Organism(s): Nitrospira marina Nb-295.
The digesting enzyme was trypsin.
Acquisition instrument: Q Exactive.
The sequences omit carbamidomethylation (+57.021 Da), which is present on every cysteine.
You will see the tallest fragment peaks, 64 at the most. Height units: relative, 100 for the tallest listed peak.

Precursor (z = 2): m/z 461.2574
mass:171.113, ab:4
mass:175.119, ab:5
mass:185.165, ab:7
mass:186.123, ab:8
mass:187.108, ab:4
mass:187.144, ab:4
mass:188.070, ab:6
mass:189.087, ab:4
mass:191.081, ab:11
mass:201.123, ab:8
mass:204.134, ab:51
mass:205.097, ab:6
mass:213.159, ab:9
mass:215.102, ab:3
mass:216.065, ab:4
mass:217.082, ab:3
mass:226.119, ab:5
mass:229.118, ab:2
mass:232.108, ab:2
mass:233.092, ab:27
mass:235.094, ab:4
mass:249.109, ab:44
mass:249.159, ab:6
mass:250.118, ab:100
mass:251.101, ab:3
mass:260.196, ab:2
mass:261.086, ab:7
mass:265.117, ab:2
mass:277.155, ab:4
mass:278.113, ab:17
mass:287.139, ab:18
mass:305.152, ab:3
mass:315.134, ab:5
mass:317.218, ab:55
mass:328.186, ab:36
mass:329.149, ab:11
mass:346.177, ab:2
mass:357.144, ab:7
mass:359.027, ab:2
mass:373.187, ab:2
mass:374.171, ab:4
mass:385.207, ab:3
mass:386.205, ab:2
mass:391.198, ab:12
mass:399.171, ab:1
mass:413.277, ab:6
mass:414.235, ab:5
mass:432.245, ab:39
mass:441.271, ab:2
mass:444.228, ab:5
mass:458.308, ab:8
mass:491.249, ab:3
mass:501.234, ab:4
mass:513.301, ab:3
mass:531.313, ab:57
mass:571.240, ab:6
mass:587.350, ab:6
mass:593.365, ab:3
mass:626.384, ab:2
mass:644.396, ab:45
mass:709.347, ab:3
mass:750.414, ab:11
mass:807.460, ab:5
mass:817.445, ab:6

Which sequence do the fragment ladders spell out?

The precursor is at m/z 461.2574, its charge is 2+, and its neutral mass is 920.500 Da.

y ladder, starting at 19.018 for water plus a proton, read from the C-terminus:
y2 204.134: +185.116 = possibly G + K (order not shown)
y3 317.218: +113.084 = L/I
y4 432.245: +115.027 = D
y5 531.313: +99.068 = V
y6 644.396: +113.083 = L/I
y7 807.460: +163.064 = Y
Going from the last y ion to the whole peptide (MH+): 114.05 = N

Here is the b series, read from the N-terminus and starting from a proton (1.007):
b2 278.113: +277.106 = possibly N + Y (order not shown)
b3 391.198: +113.085 = L/I

That gives NYLVDL<185.116>; these steps do not settle the rest. L is written for L/I.

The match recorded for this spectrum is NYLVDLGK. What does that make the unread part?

Gap 185.116 -> GK (185.116)
Whole peptide: calculated 920.497 Da, measured 920.500.

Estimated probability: 99%
Marked peaks: 204.134 (y2), 317.218 (y3), 432.245 (y4), 531.313 (y5), 644.396 (y6), 807.460 (y7), 278.113 (b2), 391.198 (b3), 186.123 (y2-18), 187.108 (y2-17), 414.235 (y4-18), 513.301 (y5-18), 626.384 (y6-18), 261.086 (b2-17), 373.187 (b3-18), 374.171 (b3-17), 250.118 (a2), 171.113 (int LG), 185.165 (int LV-28), 201.123 (int DL-28), 213.159 (int LV), 215.102 (int VD), 229.118 (int DL), 249.159 (int YL-28), 277.155 (int YL), 328.186 (int LVD), 385.207 (int VDLG), 441.271 (int LVDL), 491.249 (int YLVD)